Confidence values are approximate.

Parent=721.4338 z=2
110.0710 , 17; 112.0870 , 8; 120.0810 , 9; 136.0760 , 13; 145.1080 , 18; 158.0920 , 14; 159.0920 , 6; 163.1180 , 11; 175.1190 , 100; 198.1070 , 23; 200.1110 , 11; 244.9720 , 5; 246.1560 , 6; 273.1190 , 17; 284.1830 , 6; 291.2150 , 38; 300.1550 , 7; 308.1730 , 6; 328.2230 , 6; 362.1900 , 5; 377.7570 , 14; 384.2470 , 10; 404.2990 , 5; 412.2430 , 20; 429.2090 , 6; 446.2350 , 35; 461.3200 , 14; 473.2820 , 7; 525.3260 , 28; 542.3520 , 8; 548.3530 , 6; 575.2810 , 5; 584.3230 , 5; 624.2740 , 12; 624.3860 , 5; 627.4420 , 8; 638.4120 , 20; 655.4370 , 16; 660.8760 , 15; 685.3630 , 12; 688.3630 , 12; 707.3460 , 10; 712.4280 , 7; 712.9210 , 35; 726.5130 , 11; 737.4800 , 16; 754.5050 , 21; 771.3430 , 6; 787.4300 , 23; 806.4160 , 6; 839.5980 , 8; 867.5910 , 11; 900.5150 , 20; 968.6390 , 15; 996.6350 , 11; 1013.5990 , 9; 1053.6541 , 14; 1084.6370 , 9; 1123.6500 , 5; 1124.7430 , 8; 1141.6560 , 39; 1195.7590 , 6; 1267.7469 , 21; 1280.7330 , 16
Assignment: (+144.10)-RGALIVLEGVDR, 99%
Modified residues: an iTRAQ 4-plex tag on the N-terminus
Chemical formula: C60[13C]3H112N19[15N]O18
Calculated mass: 1440.8534 Da
Error: -0.3 ppm
Share of listed intensity explained: 67%
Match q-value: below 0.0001
Order not fixed by the main ion series: V10-D11
Interpreted peaks: 112.0870 Imm-R-NH3; 145.1080 tag ion; 158.0920 y1-NH3; 175.1190 y1; 273.1190 y2-NH3; 300.1550 internal LEG; 377.7570 b6²⁺; 412.2430 b3-NH3; 429.2090 y4-NH3; 446.2350 y4; 525.3260 b4-NH3; 542.3520 b4; 575.2810 y5; 627.4420 a5; 638.4120 b5-NH3; 655.4370 b5; 688.3630 y6; 712.4280 prec-H2O²⁺; 712.9210 prec-NH3²⁺; 726.5130 a6; 737.4800 b6-NH3; 754.5050 b6; 787.4300 y7; 839.5980 a7; 867.5910 b7; 900.5150 y8; 968.6390 a8; 996.6350 b8; 1013.5990 y9; 1053.6541 b9; 1084.6370 y10; 1123.6500 y11-H2O; 1141.6560 y11; 1267.7469 b11

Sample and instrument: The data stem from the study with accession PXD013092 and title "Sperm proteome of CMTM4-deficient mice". The sample was sourced from Mus musculus. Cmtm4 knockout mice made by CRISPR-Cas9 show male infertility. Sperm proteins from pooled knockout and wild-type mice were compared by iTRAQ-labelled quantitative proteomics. Conditions of this sample: material: sperm; itraq mix: Cmtm4 knockout and wild type. Proteins were proteolysed with trypsin. Note that the instrument was Q Exactive.